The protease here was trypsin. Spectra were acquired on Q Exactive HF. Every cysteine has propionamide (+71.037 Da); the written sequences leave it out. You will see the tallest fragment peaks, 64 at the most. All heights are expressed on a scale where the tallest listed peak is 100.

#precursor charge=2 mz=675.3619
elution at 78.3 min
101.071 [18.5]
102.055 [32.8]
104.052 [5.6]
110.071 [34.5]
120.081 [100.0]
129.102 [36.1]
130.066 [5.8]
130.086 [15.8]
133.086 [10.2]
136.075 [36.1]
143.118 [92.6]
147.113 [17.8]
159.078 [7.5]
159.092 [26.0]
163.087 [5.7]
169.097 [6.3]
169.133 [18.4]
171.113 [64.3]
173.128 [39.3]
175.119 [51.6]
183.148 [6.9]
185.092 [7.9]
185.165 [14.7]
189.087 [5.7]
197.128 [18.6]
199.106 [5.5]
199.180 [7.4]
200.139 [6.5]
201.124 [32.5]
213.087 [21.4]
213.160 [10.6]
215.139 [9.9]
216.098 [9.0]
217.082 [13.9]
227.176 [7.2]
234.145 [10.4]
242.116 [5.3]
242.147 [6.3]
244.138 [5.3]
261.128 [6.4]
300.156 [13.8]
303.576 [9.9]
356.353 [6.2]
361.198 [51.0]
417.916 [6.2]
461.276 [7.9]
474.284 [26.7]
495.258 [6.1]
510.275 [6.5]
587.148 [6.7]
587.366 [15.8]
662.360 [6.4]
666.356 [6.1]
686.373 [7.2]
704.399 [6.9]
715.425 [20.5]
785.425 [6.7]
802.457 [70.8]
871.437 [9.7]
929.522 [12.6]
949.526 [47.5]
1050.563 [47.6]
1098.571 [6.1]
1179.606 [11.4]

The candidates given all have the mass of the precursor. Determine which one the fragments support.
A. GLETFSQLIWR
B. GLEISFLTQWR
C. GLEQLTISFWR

A

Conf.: high
Peak assignments:
120.08  immonium F
143.12  a2
802.46  y6
171.11  b2
175.12  y1
361.20  y2
949.53  y7
102.06  immonium E
474.28  y3
159.09  immonium W
715.43  y5
101.07  immonium Q
587.37  y4
300.16  b3
1179.61  y9
216.10  SQ internal
199.18  LI-CO internal
227.18  LI internal
785.43  y6-NH3
666.36  precursor-H2O^2